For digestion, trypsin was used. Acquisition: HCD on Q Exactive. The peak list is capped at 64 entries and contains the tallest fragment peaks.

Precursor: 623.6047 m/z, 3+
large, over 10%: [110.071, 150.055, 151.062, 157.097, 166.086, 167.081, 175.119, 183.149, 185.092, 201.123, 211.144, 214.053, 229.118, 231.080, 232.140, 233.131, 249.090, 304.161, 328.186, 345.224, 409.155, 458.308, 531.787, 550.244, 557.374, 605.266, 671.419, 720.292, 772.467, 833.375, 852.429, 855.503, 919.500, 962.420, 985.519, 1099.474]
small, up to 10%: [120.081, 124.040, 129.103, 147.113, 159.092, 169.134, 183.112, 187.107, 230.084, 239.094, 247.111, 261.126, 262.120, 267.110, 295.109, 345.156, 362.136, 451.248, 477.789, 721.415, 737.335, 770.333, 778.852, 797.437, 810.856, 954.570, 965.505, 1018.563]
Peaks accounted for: 175.119 y1, 304.161 y2, 605.266 y4, 720.292 y5, 833.375 y6, 962.420 y7, 1099.474 y8, 550.244 y8^2, 737.335 y11^2, 810.856 y12^2, 249.090 b2, 778.852 y12-CH4SO^2, 185.092 b2-CH4SO, 231.080 b2-H2O, 409.155 int(M[Oxidation]FN), 110.071 imm(H), 120.081 imm(F), 159.092 imm(W)
First choice: TM[Oxidation]M[Oxidation]FNIHELDWDER
Assignment confidence: 99%
Modified residues: oxidation on M2 and oxidation on M3; Molecular formula: C80H117N21O27S2; Monoisotopic mass: 1867.7869 Da; Error: +2.9 ppm; Matched intensity: 41%; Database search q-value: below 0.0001; Measured neutral mass: 1867.792 Da